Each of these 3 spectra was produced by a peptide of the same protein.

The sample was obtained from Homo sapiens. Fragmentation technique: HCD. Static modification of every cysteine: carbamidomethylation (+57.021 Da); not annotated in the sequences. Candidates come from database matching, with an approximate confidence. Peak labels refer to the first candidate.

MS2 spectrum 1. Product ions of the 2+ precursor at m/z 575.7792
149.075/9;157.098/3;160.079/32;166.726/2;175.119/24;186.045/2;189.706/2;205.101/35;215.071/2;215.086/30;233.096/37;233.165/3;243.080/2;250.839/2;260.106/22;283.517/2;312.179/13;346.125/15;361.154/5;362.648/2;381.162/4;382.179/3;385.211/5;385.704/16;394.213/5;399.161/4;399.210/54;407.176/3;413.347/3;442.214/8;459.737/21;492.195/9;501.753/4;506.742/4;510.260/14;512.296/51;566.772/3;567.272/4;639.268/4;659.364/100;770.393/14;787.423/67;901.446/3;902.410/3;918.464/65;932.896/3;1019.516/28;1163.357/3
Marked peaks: 175.12: y1 +R, 312.18: y2 +H, 399.21: y3 +S, 512.30: y4 +I, 659.36: y5 +F, 787.42: y6 +Q, 394.21: y6^2+, 918.46: y7 +M, 459.74: y7^2+, 1019.52: y8 +T, 510.26: y8^2+, 233.10: b2 +MT, 492.20: b4 +MQ, 639.27: b5 +F, 770.39: y6-NH3, 385.21: y6-H2O^2+, 385.70: y6-NH3^2+, 901.45: y7-NH3, 215.09: b2-H2O, 346.13: b3-H2O, 205.10: a2, 566.77: precursor-H2O^2+, 567.27: precursor-NH3^2+, 260.11: internal-MQ, 361.15: internal-TMQ, 407.18: internal-MQF
Peptide matches:
- MTMQFISHR (99%)

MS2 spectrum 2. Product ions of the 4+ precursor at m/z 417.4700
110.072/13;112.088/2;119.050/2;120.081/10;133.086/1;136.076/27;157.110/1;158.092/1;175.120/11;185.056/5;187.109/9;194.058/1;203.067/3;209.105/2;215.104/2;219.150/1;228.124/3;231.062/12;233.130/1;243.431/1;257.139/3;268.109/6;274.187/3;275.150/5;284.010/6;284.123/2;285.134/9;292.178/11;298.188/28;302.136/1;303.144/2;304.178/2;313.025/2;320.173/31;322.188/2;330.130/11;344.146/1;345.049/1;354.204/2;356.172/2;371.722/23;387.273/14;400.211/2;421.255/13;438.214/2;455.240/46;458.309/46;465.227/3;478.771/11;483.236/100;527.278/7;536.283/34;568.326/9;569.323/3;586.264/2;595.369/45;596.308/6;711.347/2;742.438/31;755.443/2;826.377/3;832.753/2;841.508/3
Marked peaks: 175.12: y1 +R, 274.19: y2 +V, 387.27: y3 +L, 458.31: y4 +A, 595.37: y5 +H, 298.19: y5^2+, 742.44: y6 +F, 371.72: y6^2+, 841.51: y7 +V, 421.26: y7^2+, 478.77: y8^2+ +D, 536.28: y9^2+ +D, 320.17: b2 +RY, 483.24: b3 +Y, 711.35: b5 +ID, 826.38: b6 +D, 157.11: y1-H2O, 158.09: y1-NH3, 527.28: y9-H2O^2+, 303.14: b2-NH3, 292.18: a2, 455.24: a3, 187.11: internal-DV-CO, 203.07: internal-DD-CO, 209.11: internal-HA, 215.10: internal-DV, 231.06: internal-DD, 257.14: internal-FH-CO, 285.13: internal-FH, 322.19: internal-HAL, 330.13: internal-DDV, 344.15: internal-IDD, 356.17: internal-FHA, 110.07: H immonium, 112.09: R-NH3 immonium, 120.08: F immonium, 136.08: Y immonium
Peptide matches:
- RYYIDDVFHALVR (90%)

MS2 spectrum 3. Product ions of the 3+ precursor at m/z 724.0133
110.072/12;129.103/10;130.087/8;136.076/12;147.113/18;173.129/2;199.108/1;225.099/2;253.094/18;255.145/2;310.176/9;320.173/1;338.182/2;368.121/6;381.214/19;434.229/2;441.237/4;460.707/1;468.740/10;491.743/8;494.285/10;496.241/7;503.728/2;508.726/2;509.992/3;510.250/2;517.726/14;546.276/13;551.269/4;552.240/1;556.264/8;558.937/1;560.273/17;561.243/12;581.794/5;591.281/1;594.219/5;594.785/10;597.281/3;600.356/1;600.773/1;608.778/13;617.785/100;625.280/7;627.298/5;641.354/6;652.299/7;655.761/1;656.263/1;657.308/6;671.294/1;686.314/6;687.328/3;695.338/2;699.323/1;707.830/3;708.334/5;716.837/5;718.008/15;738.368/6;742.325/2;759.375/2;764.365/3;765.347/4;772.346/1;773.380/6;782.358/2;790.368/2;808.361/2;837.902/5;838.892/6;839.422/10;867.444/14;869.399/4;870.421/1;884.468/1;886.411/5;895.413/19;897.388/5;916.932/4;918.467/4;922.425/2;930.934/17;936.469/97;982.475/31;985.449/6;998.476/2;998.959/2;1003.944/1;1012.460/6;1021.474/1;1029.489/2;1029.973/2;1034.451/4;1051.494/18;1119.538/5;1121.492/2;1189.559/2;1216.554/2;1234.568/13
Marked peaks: 147.11: y1 +K, 310.18: y2 +Y, 381.21: y3 +A, 496.24: y4 +D, 625.28: y5 +E, 738.37: y6 +I, 839.42: y7 +T, 936.47: y8 +P, 468.74: y8^2+, 1051.49: y9 +D, 594.79: y10^2+ +H, 652.30: y11^2+ +D, 765.35: y13^2+ +PE, 838.89: y14^2+ +F, 916.93: y15^2+ +R, 985.45: y16^2+ +H, 686.31: y17^3+ +S, 338.18: b3 +ISH, 494.29: b4 +R, 641.35: b5 +F, 867.44: b7 +PE, 434.23: b7^2+, 982.48: b8 +D, 491.74: b8^2+, 1119.54: b9 +H, 560.27: b9^2+, 1234.57: b10 +D, 617.79: b10^2+, 716.84: b12^2+ +PT, 773.38: b13^2+ +I, 837.90: b14^2+ +E, 895.41: b15^2+ +D, 930.93: b16^2+ +A, 1012.46: b17^2+ +Y, 129.10: y1-H2O, 130.09: y1-NH3, 918.47: y8-H2O, 320.17: b3-H2O, 551.27: b9-H2O^2+, 1216.55: b10-H2O, 608.78: b10-H2O^2+, 657.31: b11-H2O^2+, 707.83: b12-H2O^2+, 708.33: b12-NH3^2+, 764.37: b13-H2O^2+, 886.41: b15-H2O^2+, 922.43: b16-NH3^2+, 1003.94: b17-NH3^2+, 173.13: a2, 718.01: precursor-H2O^3+, 199.11: internal-PT, 225.10: internal-SH, 253.09: internal-DH, 368.12: internal-DHD, 441.24: internal-HRF, 556.26: internal-PTIED, 594.22: internal-PEDHD, 627.30: internal-PTIEDA, 110.07: H immonium, 136.08: Y immonium
Peptide matches:
- ISHRFPEDHDPTIEDAYK (99%)

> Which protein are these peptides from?
GTP-binding protein Rit1 (RIT1, Q92963).

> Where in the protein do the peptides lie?
MTMQFISHR (37-45), ISHRFPEDHDPTIEDAYK (42-59), RYYIDDVFHALVR (168-180).

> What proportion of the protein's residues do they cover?
36 out of 219 residues (16%).